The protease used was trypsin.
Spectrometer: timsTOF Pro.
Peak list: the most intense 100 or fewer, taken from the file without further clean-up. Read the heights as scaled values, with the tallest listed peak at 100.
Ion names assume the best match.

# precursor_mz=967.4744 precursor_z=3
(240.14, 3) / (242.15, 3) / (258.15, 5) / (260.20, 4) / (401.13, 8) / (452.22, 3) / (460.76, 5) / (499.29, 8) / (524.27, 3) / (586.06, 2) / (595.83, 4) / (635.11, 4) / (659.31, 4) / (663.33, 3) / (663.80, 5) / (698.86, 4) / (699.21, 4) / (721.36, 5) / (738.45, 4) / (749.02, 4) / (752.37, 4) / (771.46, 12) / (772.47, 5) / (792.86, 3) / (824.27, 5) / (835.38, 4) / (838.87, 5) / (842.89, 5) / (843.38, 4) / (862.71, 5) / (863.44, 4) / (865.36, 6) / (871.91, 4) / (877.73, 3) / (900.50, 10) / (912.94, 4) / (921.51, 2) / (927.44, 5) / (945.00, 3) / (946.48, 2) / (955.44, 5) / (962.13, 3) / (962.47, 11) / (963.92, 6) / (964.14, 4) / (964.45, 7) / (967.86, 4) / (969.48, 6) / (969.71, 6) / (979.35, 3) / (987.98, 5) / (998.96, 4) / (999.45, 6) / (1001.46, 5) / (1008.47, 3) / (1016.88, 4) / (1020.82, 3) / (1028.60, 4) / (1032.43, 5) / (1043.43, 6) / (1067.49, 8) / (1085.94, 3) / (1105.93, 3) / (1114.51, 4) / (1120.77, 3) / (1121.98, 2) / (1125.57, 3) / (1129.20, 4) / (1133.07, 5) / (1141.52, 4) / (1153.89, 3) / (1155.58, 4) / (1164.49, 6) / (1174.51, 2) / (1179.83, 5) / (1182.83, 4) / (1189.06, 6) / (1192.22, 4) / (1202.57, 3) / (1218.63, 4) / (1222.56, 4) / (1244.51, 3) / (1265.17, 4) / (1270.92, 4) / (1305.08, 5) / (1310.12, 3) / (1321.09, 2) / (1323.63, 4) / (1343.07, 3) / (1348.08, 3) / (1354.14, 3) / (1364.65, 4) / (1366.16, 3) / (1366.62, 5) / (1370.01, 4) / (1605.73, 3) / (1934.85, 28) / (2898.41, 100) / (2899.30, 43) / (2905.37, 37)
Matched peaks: 771.46 is y(6), 900.50 is y(7), 499.29 is b(4), 460.76 is b(8)++, 927.44 is b(16)++, 242.15 is b(2), 524.27 is y(8)++
Proposed sequence: LQEKPPQVSC[+57.0215]IDC[+57.0215]QGIM[+15.9949]EPC[+57.0215]LLLR, 90%
Modifications: carbamidomethylation on C10, carbamidomethylation on C13, oxidation on M17 and carbamidomethylation on C20
Formula: C122H206N34O39S4
Calculated mass: 2899.4064 Da
Share of listed intensity explained: 7%
Bond coverage: 6 of 23
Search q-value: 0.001
Measured neutral mass: 2899.401 Da
Order not shown by the fragments: L1-Q2, E3-K4, P5-V8, S9-I16, P19-R24